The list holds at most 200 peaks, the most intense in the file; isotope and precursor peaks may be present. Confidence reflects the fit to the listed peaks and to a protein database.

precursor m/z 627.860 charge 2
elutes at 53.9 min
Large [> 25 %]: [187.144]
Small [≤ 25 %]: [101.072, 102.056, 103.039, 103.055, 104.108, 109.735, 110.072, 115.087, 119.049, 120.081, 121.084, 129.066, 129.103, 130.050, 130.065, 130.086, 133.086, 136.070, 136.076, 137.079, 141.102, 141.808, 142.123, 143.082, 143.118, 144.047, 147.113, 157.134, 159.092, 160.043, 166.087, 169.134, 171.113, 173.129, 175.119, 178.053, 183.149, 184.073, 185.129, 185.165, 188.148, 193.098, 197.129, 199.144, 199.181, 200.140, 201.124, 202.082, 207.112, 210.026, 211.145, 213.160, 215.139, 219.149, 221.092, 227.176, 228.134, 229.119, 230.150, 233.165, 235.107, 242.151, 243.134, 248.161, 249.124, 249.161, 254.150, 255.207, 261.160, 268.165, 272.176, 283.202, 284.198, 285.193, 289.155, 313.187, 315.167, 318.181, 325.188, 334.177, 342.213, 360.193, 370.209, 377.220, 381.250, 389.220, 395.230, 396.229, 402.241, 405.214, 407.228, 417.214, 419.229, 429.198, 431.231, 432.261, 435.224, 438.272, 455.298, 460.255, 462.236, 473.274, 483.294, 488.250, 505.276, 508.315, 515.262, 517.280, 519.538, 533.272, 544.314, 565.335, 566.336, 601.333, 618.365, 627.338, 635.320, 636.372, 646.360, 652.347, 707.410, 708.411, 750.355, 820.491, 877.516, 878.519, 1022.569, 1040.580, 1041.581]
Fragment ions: 101.072 [int(AG-CO)]; 115.087 [int(AA-CO)]; 120.081 [immonium F]; 121.084 [immonium F isotope]; 129.066 [int(AG)]; 129.103 [y1-H2O]; 130.086 [y1-NH3]; 136.076 [immonium Y]; 137.079 [immonium Y isotope]; 143.082 [int(AA)]; 143.118 [int(GL-CO)]; 147.113 [y1]; 157.134 [int(LA-CO)]; 171.113 [int(GL)]; 185.129 [int(LA)]; 187.144 [a2]; 188.148 [a2 isotope]; 193.098 [int(YG-CO)]; 197.129 [b2-H2O]; 215.139 [b2]; 221.092 [int(YG)]; 230.150 [y2-H2O]; 233.165 [int(IF-CO)]; 242.151 [int(GLA)]; 248.161 [y2]; 249.124 [int(FT)]; 261.160 [int(IF)]; 313.187 [int(GLAA)]; 318.181 [int(GIF)]; 334.177 [int(IYG)]; 360.193 [b3-H2O]; 377.220 [y3-H2O]; 389.220 [int(AGIF)]; 395.230 [y3]; 396.229 [y3 isotope]; 402.241 [y8-NH3++]; 405.214 [int(YGLA)]; 407.228 [a4]; 417.214 [b4-H2O]; 419.229 [int(GIFT)]; 435.224 [b4]; 508.315 [y4]; 565.335 [y5]; 566.336 [y5 isotope]; 601.333 [b6-H2O]; 618.365 [y6-H2O]; 636.372 [y6]; 707.410 [y7]; 708.411 [y7 isotope]; 820.491 [y8]; 877.516 [y9]; 878.519 [y9 isotope]; 1022.569 [y10-H2O]; 1040.580 [y10]; 1041.581 [y10 isotope]
Peptide call: TIYGLAAGIFTK (confident)
Monoisotopic mass: 1253.7020 Da; Matched intensity: 79%; Cleavages seen: 10 of 11; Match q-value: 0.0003; Neutral mass: 1253.705 Da; Order taken from the database: T1-I2

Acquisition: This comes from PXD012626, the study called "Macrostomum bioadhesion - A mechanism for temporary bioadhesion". Derived from Macrostomum lignano. Conditions of this sample: strain: DV1; material: tail tissue; extract: deglycosylated. The proteins had been digested by trypsin. The spectra come from Q Exactive, and fragmentation was by HCD.